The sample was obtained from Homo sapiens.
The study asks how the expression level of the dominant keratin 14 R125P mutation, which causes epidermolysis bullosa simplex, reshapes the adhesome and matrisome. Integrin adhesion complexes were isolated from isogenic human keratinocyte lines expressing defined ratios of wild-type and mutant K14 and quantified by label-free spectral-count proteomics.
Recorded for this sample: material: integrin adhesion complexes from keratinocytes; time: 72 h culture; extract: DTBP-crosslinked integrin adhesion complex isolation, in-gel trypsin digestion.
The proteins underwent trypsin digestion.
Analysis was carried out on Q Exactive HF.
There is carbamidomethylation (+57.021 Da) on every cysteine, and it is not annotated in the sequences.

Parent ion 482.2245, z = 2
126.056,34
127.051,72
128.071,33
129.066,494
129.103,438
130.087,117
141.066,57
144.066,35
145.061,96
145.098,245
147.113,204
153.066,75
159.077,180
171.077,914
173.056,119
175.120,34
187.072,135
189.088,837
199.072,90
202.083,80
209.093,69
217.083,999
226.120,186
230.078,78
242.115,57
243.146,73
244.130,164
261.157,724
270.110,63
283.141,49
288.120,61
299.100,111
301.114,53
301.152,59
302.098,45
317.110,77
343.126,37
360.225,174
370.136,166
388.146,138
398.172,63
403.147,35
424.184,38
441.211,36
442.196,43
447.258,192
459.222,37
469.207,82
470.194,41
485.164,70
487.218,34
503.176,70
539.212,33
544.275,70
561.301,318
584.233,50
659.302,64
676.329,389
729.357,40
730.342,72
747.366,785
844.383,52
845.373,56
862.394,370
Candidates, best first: {"TDADNSVNK": "99%"}
Elemental formula: C37H62N12O18
Bond coverage: 8 of 8
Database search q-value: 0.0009
Protein's organism: Homo sapiens
Specificity: one end was not made by the enzyme
Peak identities:
ion	m/z
y1	147.113
y2	261.157
y3	360.225
y4	447.258
y5	561.301
y6	676.329
y7	747.366
y8	862.394
b2	217.083
b3	288.120
b4	403.147
y1-H2O	129.103
y1-NH3	130.087
y2-H2O	243.146
y2-NH3	244.130
y5-NH3	544.275
y6-NH3	659.302
y7-H2O	729.357
y7-NH3	730.342
y8-H2O	844.383
y8-NH3	845.373
b2-H2O	199.072
b3-H2O	270.110
a2	189.088
internal-DA-CO	159.077
internal-DA	187.072
internal-NS	202.083
internal-DN	230.078
internal-NSV-H2O	283.141
internal-DNS-H2O	299.100
internal-ADN	301.114
internal-NSV	301.152
internal-DAD	302.098
internal-DNS	317.110
internal-ADNS	388.146